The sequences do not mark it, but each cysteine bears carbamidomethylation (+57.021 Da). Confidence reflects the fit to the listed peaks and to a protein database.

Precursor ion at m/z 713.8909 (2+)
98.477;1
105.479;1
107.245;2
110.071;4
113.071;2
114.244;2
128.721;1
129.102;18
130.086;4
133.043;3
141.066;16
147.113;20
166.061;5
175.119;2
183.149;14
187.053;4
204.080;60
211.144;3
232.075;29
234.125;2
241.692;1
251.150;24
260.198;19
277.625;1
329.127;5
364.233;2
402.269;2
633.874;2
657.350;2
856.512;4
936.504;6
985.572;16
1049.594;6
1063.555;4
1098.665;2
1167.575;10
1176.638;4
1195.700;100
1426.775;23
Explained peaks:
- 147.113: y1 +K
- 260.198: y2 +L
- 856.512: y7
- 985.572: y8 +E
- 1098.665: y9 +I
- 1195.700: y10 +P
- 633.874: y11²⁺ +A
- 232.075: b2 +CA
- 329.127: b3 +P
- 1167.575: b10
- 129.102: y1-H2O
- 130.086: y1-NH3
- 133.043: a1
- 204.080: a2
- 1426.775: precursor
- 183.149: int(PI-CO)
- 211.144: int(PI)
Plausible peptides: {"CAPIETRPLELK": "99%"}
Molecular formula: C62H107N17O19S
Error: +1.6 ppm
Matched intensity: 77%
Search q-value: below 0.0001
From protein: NAD-dependent alcohol dehydrogenase (adh5, A0A060HK18)
Protein positions: 29-40
Species: Nitrososphaera viennensis
Measured neutral mass: 1425.767 Da

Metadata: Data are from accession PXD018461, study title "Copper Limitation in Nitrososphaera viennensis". Sample: Nitrososphaera viennensis EN76. Sample details: strain: EN76; material: cells; treatment: copper limitation (TETA chelator); time: 13 days; extract: TRIzol protein extract. Digestion of the proteins employed trypsin. What were the spectra measured on? Q Exactive Plus. Note that fragments of known charge are reported as if singly charged.